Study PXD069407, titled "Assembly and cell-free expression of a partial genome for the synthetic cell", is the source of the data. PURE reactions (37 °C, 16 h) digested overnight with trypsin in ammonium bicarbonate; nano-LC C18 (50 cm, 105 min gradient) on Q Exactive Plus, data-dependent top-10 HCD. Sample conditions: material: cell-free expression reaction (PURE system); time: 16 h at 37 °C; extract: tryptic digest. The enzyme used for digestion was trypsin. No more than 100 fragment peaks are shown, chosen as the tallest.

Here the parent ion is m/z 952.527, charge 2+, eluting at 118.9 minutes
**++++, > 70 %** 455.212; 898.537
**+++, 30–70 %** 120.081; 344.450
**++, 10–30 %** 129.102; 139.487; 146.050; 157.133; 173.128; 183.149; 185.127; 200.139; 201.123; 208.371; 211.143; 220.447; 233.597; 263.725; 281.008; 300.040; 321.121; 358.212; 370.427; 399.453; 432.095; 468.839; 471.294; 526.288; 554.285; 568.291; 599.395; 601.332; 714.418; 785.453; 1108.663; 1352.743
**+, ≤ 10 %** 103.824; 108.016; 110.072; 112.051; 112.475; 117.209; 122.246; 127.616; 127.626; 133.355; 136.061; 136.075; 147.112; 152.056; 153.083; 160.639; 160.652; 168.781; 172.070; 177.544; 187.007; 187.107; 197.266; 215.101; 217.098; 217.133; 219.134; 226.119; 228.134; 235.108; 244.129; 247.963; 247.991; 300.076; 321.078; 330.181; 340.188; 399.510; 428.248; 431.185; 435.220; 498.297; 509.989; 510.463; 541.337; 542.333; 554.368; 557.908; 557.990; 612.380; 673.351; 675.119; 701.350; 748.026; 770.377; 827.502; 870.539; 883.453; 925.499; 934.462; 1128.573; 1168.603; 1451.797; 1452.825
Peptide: AIDKPFLLPIEDVFSIS (99%)
Mods: none | Chemical formula: C91H142N18O26 | Calculated mass: 1903.0343 Da | Explained intensity: 35% | Bond coverage: 9 of 16 | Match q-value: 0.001 | Protein: Elongation factor Tu (tufA, P0A6N3) | Observed mass: 1903.039 Da
Assignments:
219.134 y2
185.127 b2
428.248 b4
785.453 b7
898.537 b8
498.297 b9^2
1108.663 b10
1352.743 b12
1451.797 b13
201.123 y2-18
435.220 y4-18
157.133 a2
870.539 a8
358.212 PFL internal
455.212 PIED internal
471.294 PFLL internal
701.350 PIEDVF internal
120.081 imm(F)